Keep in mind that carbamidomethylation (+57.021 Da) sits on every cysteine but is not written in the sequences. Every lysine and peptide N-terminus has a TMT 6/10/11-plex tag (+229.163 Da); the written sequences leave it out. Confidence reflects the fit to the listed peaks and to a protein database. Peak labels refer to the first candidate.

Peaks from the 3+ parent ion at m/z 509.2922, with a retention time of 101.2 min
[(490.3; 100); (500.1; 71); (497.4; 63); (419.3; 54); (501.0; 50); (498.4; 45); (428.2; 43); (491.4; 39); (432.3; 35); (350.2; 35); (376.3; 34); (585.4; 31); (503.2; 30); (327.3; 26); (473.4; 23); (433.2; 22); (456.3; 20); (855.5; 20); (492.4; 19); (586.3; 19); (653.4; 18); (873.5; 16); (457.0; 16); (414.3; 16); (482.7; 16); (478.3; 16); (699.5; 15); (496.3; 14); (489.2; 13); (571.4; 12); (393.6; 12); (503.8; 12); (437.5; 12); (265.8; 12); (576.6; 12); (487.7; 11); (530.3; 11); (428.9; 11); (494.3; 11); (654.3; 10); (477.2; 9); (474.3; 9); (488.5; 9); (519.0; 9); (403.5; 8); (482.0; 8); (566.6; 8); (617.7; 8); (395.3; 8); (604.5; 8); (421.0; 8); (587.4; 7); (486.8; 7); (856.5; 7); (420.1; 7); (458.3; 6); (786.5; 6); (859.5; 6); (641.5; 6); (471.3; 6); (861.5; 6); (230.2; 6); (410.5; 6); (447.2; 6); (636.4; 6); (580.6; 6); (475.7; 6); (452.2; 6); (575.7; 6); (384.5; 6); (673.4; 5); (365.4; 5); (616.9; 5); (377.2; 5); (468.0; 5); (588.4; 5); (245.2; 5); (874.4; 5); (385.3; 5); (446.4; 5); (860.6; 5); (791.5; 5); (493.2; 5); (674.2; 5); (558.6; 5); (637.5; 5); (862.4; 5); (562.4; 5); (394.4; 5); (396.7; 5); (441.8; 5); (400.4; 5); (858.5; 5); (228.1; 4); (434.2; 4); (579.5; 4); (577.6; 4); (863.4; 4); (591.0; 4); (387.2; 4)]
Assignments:
376.3: y1 +K
490.3: y2 +N
653.4: y3 +Y
327.3: y3++
414.3: y5++ +SS
478.3: y6++ +Q
458.3: b2 +DL
571.4: b3 +L
699.5: b4 +Q
350.2: b4++
786.5: b5 +S
873.5: b6 +S
437.5: b6++
519.0: b7++ +Y
473.4: y2-NH3
855.5: b6-H2O
428.2: b6-H2O++
377.2: y1 M+1
474.3: y2-NH3 M+1
491.4: y2 M+1
654.3: y3 M+1
856.5: b6-H2O M+1
874.4: b6 M+1
Leading candidate: DLLQSSYNK (near certain, 99%)
Formula: C62[13C]8H114N14[15N]2O21
Monoisotopic mass: 1524.8554 Da
Precursor mass error: -0.4 ppm
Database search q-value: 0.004
Protein: Small ribosomal subunit protein mS29 (DAP3, P51398)
Position in protein: 167-175
Observed mass: 1524.855 Da
Order not shown by the fragments: D1-L2

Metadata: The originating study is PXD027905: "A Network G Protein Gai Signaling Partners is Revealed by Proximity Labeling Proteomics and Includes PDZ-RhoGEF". Species: Homo sapiens. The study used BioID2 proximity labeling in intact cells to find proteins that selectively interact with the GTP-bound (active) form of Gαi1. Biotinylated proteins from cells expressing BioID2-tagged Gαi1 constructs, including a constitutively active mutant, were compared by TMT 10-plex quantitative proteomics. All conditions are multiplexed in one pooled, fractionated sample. Digestion enzyme: trypsin. Fragment spectra were generated by CID and measured on Orbitrap Fusion. Expect fragment mass errors of up to 0.5 m/z.